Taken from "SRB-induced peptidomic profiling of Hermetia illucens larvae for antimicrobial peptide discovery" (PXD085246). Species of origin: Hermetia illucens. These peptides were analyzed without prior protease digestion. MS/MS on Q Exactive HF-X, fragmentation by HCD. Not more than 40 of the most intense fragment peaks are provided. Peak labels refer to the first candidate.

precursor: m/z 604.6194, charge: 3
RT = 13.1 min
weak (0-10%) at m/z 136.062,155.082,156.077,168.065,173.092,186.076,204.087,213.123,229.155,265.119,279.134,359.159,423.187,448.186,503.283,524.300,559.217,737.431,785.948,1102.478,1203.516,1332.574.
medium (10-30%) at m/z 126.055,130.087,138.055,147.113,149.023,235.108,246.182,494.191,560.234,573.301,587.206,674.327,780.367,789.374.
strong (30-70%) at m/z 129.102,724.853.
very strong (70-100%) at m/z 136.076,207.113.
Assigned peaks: 129.102: y1-H2O+, 130.087: y1-NH3+, 136.076: Y immonium, 147.113: y1+, 155.082: int(TA-H2O), 173.092: int(TA), 207.113: a2+, 229.155: y2-NH3+, 235.108: b2+, 246.182: y2+, 503.283: y5+, 573.301: y11++, 674.327: y13++, 724.853: y14++, 780.367: y15-H2O++, 789.374: y15++
Proposed peptide: AYETSDGTARQEAGEVK
Match confidence: 90%
Could also be: none found
Formula: C74H118N22O31
Theoretical neutral mass: 1810.8333 Da
Mass error: +1.7 ppm
Cleavages seen: 7 of 16
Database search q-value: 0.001
Source protein: Uncharacterized protein (HERILL_LOCUS6156, A0A7R8ULS8)
Taxon: Hermetia illucens
Precursor neutral mass: 1810.836 Da